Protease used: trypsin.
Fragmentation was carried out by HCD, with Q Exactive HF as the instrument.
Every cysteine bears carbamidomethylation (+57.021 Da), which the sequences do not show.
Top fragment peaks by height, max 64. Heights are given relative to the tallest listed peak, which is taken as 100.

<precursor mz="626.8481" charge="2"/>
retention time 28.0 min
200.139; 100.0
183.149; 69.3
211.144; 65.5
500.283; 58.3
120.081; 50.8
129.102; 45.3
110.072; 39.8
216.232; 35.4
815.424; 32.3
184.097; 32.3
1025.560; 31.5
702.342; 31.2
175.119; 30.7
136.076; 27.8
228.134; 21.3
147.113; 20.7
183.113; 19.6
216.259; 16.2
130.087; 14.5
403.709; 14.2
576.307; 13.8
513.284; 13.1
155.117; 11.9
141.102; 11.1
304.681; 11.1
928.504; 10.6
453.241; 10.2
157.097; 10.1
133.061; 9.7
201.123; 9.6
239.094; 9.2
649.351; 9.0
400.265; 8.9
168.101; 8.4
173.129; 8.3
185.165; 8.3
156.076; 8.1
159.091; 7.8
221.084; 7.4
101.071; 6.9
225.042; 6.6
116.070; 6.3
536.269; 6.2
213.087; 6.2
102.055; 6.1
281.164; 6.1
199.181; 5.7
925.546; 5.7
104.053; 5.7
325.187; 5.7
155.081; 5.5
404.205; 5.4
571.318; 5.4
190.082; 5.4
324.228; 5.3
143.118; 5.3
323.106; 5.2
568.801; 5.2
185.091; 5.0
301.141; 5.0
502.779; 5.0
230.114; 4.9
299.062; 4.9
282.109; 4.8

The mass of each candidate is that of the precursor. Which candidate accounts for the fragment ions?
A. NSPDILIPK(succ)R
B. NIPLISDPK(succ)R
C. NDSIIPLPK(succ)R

Choice B, NIPLISDPK(succ)R. Series b and y, matched ions: 2 for A, 9 for B and 2 for C.

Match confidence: 0.90
Peak identities: 200.139 = a2, 500.283 = y3, 815.424 = y6, 1025.560 = y8, 702.342 = y5, 175.119 = y1, 228.134 = b2, 513.284 = y8^2+, 928.504 = y7, 325.187 = b3, 324.228 = internal IPL